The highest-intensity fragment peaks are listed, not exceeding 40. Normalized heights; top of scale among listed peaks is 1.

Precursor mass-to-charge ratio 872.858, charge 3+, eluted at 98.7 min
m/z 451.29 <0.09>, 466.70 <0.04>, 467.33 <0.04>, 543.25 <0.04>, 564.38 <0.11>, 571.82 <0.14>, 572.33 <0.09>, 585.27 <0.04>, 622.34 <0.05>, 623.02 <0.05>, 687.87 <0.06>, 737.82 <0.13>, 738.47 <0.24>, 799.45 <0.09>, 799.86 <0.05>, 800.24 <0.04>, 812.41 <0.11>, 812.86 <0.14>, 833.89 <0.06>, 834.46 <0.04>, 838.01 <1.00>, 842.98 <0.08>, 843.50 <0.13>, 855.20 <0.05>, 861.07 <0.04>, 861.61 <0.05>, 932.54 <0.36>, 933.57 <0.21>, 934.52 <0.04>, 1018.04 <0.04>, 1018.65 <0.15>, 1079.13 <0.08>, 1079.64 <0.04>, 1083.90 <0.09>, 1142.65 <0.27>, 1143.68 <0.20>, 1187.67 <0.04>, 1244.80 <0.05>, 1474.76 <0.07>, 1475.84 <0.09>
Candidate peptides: {"[TMTpro]-TAVATLAPTGWTPIGPTLLK[TMTpro]": 0.90}
Modified residues: a TMTpro tag on the N-terminus and a TMTpro tag on K20 | Elemental formula: C110[13C]14H204N24[15N]4O32 | Calculated mass: 2615.5548 Da | Bonds covered: 6 of 19 | Taxon: Streptomyces formicae | Observed mass: 2615.552 Da | Order not shown by the fragments: T1-L6, A7-G10, P13-L18
Fragment assignments: 932.54 [y6 or b7]; 1142.65 [y8]; 1143.68 [y8 isotope]; 571.82 [y8++]; 737.82 [b12++]; 564.38 [y2]; 1083.90 [b19++]; 451.29 [y1]; 1474.76 [b12]; 687.87 [b11++]; 861.61 [b6]; 622.34 [y9++]; 1187.67 [b10]; 585.27 [b10-H2O++]; 1018.04 [b18-H2O++]

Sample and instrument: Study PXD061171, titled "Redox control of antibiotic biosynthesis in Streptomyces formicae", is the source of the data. Biological source: Streptomyces formicae. The sample: material: whole-cell biomass; medium: SFM agar; time: 5 days growth. Proteins were proteolysed with trypsin. Mass spectrometer: Orbitrap Eclipse. Fragmentation method: CID. Expect fragment mass errors of up to 0.5 m/z.